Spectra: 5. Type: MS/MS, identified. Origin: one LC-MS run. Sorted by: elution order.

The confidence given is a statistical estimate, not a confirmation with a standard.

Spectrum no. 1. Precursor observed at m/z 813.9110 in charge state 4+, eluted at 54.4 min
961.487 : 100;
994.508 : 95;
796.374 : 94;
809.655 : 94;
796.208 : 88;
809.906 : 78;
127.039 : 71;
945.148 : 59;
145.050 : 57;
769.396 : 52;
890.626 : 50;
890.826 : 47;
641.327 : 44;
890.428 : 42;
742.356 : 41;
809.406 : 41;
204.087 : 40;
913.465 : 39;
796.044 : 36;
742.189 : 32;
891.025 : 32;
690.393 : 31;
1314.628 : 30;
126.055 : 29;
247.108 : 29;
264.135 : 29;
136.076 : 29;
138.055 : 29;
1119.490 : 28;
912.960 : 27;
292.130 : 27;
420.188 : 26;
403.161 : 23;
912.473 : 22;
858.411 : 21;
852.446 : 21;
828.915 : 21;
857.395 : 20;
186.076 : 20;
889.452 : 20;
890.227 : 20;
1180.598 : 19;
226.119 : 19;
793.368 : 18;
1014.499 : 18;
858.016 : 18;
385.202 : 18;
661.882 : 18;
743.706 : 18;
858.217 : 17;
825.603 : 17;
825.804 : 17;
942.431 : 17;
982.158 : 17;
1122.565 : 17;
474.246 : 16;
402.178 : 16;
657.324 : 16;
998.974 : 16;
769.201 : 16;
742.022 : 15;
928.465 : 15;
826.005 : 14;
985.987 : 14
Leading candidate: QYQPAPAHPAAGAAPPAPAQTHQPQPPGGASGAR
ID confidence: 0.90
Precursor mass error: +5.4 ppm; Backbone bonds with an ion: 9 of 33
Ions assigned:
961.487 : 100 y20²⁺;
994.508 : 95 y11;
796.374 : 94 ?;
809.655 : 94 precursor-NH3⁴⁺;
796.208 : 88 ?;
809.906 : 78 precursor-NH3⁴⁺ isotope;
127.039 : 71 ?;
945.148 : 59 y31³⁺;
145.050 : 57 ?;
769.396 : 52 y9;
890.626 : 50 ?;
890.826 : 47 ?;
641.327 : 44 y20³⁺;
890.428 : 42 ?;
742.356 : 41 ?;
809.406 : 41 precursor-H2O⁴⁺;
204.087 : 40 ?;
913.465 : 39 y19²⁺ isotope;
796.044 : 36 ?;
742.189 : 32 ?;
891.025 : 32 ?;
690.393 : 31 ?;
1314.628 : 30 b14-NH3;
126.055 : 29 ?;
247.108 : 29 ?;
264.135 : 29 a2;
136.076 : 29 imm. Y;
138.055 : 29 ?;
1119.490 : 28 ?;
912.960 : 27 y19²⁺;
292.130 : 27 b2;
420.188 : 26 b3;
403.161 : 23 b3-NH3;
912.473 : 22 ?;
858.411 : 21 ?;
852.446 : 21 ?;
828.915 : 21 y17²⁺;
857.395 : 20 ?;
186.076 : 20 ?;
889.452 : 20 ?;
890.227 : 20 ?;
1180.598 : 19 y26²⁺;
226.119 : 19 ?;
793.368 : 18 ?;
1014.499 : 18 ?;
858.016 : 18 ?;
385.202 : 18 y9²⁺;
661.882 : 18 ?;
743.706 : 18 ?;
858.217 : 17 ?;
825.603 : 17 ?;
825.804 : 17 ?;
942.431 : 17 ?;
982.158 : 17 ?;
1122.565 : 17 y12;
474.246 : 16 int PAPAH;
402.178 : 16 b3-H2O;
657.324 : 16 b14-H2O²⁺;
998.974 : 16 ?;
769.201 : 16 ?;
742.022 : 15 ?;
928.465 : 15 ?;
826.005 : 14 ?;
985.987 : 14 ?

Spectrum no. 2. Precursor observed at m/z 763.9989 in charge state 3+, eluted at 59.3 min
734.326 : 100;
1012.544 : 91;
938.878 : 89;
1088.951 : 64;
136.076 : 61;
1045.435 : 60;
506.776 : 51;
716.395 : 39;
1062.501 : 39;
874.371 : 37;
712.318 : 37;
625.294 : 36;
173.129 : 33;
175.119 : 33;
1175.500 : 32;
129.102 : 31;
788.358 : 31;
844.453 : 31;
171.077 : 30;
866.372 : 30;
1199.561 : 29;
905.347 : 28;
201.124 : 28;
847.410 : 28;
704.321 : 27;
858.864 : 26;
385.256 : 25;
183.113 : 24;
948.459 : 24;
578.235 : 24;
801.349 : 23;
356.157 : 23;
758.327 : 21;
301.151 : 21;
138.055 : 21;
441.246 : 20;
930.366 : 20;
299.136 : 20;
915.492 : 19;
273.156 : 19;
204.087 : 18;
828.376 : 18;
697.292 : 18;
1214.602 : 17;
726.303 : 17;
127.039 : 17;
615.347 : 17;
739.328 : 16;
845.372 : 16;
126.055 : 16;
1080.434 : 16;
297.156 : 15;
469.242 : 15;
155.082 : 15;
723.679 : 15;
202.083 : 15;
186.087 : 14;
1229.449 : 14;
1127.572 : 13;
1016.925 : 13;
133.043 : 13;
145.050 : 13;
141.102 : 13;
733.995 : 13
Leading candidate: ISGGVC[Carbamidomethyl]DNC[Carbamidomethyl]QHNTIGVNC[Carbamidomethyl]ER
ID confidence: 0.99
Precursor mass error: +2.8 ppm; Backbone bonds with an ion: 13 of 19
Ions assigned:
734.326 : 100 y6;
1012.544 : 91 ?;
938.878 : 89 y15²⁺;
1088.951 : 64 y19²⁺;
136.076 : 61 ?;
1045.435 : 60 y18²⁺;
506.776 : 51 ?;
716.395 : 39 ?;
1062.501 : 39 y9;
874.371 : 37 ?;
712.318 : 37 ?;
625.294 : 36 ?;
173.129 : 33 a2;
175.119 : 33 y1;
1175.500 : 32 ?;
129.102 : 31 ?;
788.358 : 31 ?;
844.453 : 31 ?;
171.077 : 30 ?;
866.372 : 30 ?;
1199.561 : 29 y10;
905.347 : 28 ?;
201.124 : 28 b2;
847.410 : 28 y7;
704.321 : 27 ?;
858.864 : 26 y14²⁺;
385.256 : 25 ?;
183.113 : 24 b2-H2O;
948.459 : 24 y8;
578.235 : 24 y4;
801.349 : 23 y13²⁺;
356.157 : 23 ?;
758.327 : 21 precursor-NH3³⁺;
301.151 : 21 int SGGV;
138.055 : 21 ?;
441.246 : 20 ?;
930.366 : 20 y15-NH3²⁺;
299.136 : 20 ?;
915.492 : 19 ?;
273.156 : 19 ?;
204.087 : 18 ?;
828.376 : 18 ?;
697.292 : 18 y18³⁺;
1214.602 : 17 ?;
726.303 : 17 y19³⁺;
127.039 : 17 ?;
615.347 : 17 ?;
739.328 : 16 ?;
845.372 : 16 ?;
126.055 : 16 ?;
1080.434 : 16 y19-NH3²⁺;
297.156 : 15 b4-H2O;
469.242 : 15 ?;
155.082 : 15 ?;
723.679 : 15 ?;
202.083 : 15 int SGG;
186.087 : 14 ?;
1229.449 : 14 ?;
1127.572 : 13 ?;
1016.925 : 13 y17²⁺;
133.043 : 13 imm. C(cam);
145.050 : 13 ?;
141.102 : 13 ?;
733.995 : 13 ?

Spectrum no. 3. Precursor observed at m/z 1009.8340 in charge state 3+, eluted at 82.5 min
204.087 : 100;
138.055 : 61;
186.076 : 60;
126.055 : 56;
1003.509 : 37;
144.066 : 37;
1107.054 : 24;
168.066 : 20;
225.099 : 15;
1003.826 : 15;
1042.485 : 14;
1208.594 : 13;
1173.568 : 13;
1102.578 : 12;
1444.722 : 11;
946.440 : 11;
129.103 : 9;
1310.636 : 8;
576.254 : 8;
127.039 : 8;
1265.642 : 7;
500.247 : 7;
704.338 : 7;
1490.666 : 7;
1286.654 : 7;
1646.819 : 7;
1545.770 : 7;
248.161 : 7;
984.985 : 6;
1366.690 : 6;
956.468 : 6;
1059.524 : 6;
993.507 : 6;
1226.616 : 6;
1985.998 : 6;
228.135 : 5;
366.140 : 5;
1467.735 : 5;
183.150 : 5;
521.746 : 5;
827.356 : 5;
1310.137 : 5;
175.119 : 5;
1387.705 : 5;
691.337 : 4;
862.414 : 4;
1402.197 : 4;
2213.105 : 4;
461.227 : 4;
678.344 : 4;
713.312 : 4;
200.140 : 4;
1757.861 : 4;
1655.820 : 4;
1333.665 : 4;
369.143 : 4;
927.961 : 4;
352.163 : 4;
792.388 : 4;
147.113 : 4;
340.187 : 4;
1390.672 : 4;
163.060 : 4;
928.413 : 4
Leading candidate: HSHVDHNSKPLETTGTLNLNQGFHDTK
ID confidence: 0.99
Precursor mass error: +6.8 ppm; Backbone bonds with an ion: 19 of 26
Ions assigned:
204.087 : 100 ?;
138.055 : 61 ?;
186.076 : 60 ?;
126.055 : 56 ?;
1003.509 : 37 ?;
144.066 : 37 ?;
1107.054 : 24 ?;
168.066 : 20 ?;
225.099 : 15 b2;
1003.826 : 15 precursor-H2O³⁺;
1042.485 : 14 b9;
1208.594 : 13 ?;
1173.568 : 13 y10;
1102.578 : 12 ?;
1444.722 : 11 y13;
946.440 : 11 y8;
129.103 : 9 y1-H2O;
1310.636 : 8 ?;
576.254 : 8 b5;
127.039 : 8 ?;
1265.642 : 7 ?;
500.247 : 7 y4;
704.338 : 7 y6;
1490.666 : 7 ?;
1286.654 : 7 y11;
1646.819 : 7 y15;
1545.770 : 7 y14;
248.161 : 7 y2;
984.985 : 6 b18²⁺;
1366.690 : 6 ?;
956.468 : 6 ?;
1059.524 : 6 y9;
993.507 : 6 y18²⁺;
1226.616 : 6 y22²⁺;
1985.998 : 6 y18;
228.135 : 5 ?;
366.140 : 5 ?;
1467.735 : 5 ?;
183.150 : 5 ?;
521.746 : 5 b9²⁺;
827.356 : 5 b7;
1310.137 : 5 ?;
175.119 : 5 ?;
1387.705 : 5 y12;
691.337 : 4 b12²⁺;
862.414 : 4 b16-H2O²⁺;
1402.197 : 4 y25²⁺;
2213.105 : 4 ?;
461.227 : 4 b4;
678.344 : 4 ?;
713.312 : 4 b6;
200.140 : 4 ?;
1757.861 : 4 y16-H2O;
1655.820 : 4 ?;
1333.665 : 4 y24²⁺;
369.143 : 4 ?;
927.961 : 4 b17²⁺;
352.163 : 4 int HVD;
792.388 : 4 b14²⁺;
147.113 : 4 y1;
340.187 : 4 int PLE;
1390.672 : 4 b25²⁺;
163.060 : 4 ?;
928.413 : 4 ?

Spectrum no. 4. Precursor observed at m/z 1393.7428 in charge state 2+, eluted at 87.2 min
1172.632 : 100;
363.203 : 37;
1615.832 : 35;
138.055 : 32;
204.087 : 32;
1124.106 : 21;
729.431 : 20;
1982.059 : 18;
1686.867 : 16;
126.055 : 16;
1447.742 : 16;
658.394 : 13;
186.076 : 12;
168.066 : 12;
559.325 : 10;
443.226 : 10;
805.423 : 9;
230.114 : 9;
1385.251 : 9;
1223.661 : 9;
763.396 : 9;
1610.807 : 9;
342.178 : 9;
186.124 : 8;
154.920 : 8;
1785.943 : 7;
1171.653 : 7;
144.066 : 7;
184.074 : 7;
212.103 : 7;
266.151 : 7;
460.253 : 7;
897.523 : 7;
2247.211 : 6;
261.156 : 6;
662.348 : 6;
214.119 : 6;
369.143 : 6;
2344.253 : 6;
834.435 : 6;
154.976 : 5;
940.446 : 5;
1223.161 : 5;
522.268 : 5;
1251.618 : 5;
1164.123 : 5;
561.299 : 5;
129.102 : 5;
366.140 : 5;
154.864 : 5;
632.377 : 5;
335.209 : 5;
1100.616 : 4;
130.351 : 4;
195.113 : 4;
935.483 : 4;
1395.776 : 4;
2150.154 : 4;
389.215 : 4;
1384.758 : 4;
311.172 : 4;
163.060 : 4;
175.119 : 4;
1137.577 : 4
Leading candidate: NVQTPPPAPVVAPAPVNTTTATTTAQNK
ID confidence: 0.99
Precursor mass error: +3.6 ppm; Backbone bonds with an ion: 20 of 27
Ions assigned:
1172.632 : 100 y24²⁺;
363.203 : 37 int PPPA;
1615.832 : 35 y16;
138.055 : 32 ?;
204.087 : 32 ?;
1124.106 : 21 y23²⁺;
729.431 : 20 ?;
1982.059 : 18 y20;
1686.867 : 16 y17;
126.055 : 16 ?;
1447.742 : 16 y14;
658.394 : 13 ?;
186.076 : 12 ?;
168.066 : 12 ?;
559.325 : 10 int PPPAPV;
443.226 : 10 b4;
805.423 : 9 b8;
230.114 : 9 int QT;
1385.251 : 9 ?;
1223.661 : 9 y25²⁺ isotope;
763.396 : 9 y7;
1610.807 : 9 ?;
342.178 : 9 b3;
186.124 : 8 a2;
154.920 : 8 ?;
1785.943 : 7 y18;
1171.653 : 7 b12;
144.066 : 7 ?;
184.074 : 7 ?;
212.103 : 7 int QT-H2O;
266.151 : 7 int PPA;
460.253 : 7 y4;
897.523 : 7 ?;
2247.211 : 6 y23;
261.156 : 6 y2;
662.348 : 6 y6;
214.119 : 6 b2;
369.143 : 6 ?;
2344.253 : 6 y24;
834.435 : 6 y8;
154.976 : 5 ?;
940.446 : 5 ?;
1223.161 : 5 y25²⁺;
522.268 : 5 b5-H2O;
1251.618 : 5 y12;
1164.123 : 5 y24-NH3²⁺;
561.299 : 5 y5;
129.102 : 5 y1-H2O;
366.140 : 5 ?;
154.864 : 5 ?;
632.377 : 5 ?;
335.209 : 5 ?;
1100.616 : 4 b11;
130.351 : 4 ?;
195.113 : 4 int PP;
935.483 : 4 y9;
1395.776 : 4 ?;
2150.154 : 4 y22;
389.215 : 4 y3;
1384.758 : 4 ?;
311.172 : 4 int PVN;
163.060 : 4 ?;
175.119 : 4 ?;
1137.577 : 4 y11

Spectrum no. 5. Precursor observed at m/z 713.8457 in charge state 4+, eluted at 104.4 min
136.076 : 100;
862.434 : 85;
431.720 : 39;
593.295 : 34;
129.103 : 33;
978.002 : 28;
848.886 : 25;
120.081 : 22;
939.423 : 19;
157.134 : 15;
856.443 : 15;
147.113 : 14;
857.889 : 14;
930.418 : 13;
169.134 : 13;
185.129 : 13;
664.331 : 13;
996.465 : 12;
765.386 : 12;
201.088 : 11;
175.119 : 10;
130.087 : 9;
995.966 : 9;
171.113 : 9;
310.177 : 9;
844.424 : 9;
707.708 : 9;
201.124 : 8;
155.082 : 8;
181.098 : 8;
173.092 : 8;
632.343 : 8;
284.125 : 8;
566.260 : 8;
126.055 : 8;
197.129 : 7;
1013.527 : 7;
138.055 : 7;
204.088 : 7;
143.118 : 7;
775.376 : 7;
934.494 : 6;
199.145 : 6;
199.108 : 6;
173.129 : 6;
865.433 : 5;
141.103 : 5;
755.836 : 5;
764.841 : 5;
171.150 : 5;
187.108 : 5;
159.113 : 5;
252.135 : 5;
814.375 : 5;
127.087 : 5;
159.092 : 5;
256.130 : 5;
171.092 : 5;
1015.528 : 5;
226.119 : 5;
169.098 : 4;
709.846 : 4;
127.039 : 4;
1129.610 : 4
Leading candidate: AEITC[Carbamidomethyl]HDNKDGTVSVSYLPTAPGEYK
ID confidence: 0.90
Precursor mass error: +7.1 ppm; Backbone bonds with an ion: 11 of 25
Ions assigned:
136.076 : 100 imm. Y;
862.434 : 85 y8;
431.720 : 39 y8²⁺;
593.295 : 34 y5;
129.103 : 33 y1-H2O;
978.002 : 28 ?;
848.886 : 25 b16-H2O²⁺;
120.081 : 22 ?;
939.423 : 19 b17²⁺;
157.134 : 15 ?;
856.443 : 15 ?;
147.113 : 14 y1;
857.889 : 14 b16²⁺;
930.418 : 13 b17-H2O²⁺;
169.134 : 13 ?;
185.129 : 13 ?;
664.331 : 13 y6;
996.465 : 12 b18²⁺ isotope;
765.386 : 12 y7;
201.088 : 11 b2;
175.119 : 10 ?;
130.087 : 9 y1-NH3;
995.966 : 9 b18²⁺;
171.113 : 9 int PT-CO;
310.177 : 9 y2;
844.424 : 9 y8-H2O;
707.708 : 9 ?;
201.124 : 8 int TV;
155.082 : 8 int PG;
181.098 : 8 int PT-H2O;
173.092 : 8 a2;
632.343 : 8 ?;
284.125 : 8 int PGE;
566.260 : 8 ?;
126.055 : 8 ?;
197.129 : 7 ?;
1013.527 : 7 ?;
138.055 : 7 ?;
204.088 : 7 ?;
143.118 : 7 ?;
775.376 : 7 ?;
934.494 : 6 ?;
199.145 : 6 ?;
199.108 : 6 int PT;
173.129 : 6 int TV-CO;
865.433 : 5 ?;
141.103 : 5 int AP-CO;
755.836 : 5 b14-H2O²⁺;
764.841 : 5 b14²⁺;
171.150 : 5 ?;
187.108 : 5 int VS;
159.113 : 5 int VS-CO;
252.135 : 5 ?;
814.375 : 5 b15²⁺;
127.087 : 5 int PG-CO;
159.092 : 5 ?;
256.130 : 5 ?;
171.092 : 5 ?;
1015.528 : 5 ?;
226.119 : 5 int APG;
169.098 : 4 int AP;
709.846 : 4 ?;
127.039 : 4 ?;
1129.610 : 4 ?

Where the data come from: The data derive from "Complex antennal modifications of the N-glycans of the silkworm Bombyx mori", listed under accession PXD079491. Sample source (organism): Bombyx mori. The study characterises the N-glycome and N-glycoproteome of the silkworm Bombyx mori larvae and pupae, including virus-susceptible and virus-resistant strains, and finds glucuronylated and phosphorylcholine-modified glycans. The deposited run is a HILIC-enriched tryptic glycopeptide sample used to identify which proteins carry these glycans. The protease here was trypsin. The fragmentation method was HCD, and the measurements were made on Q Exactive HF.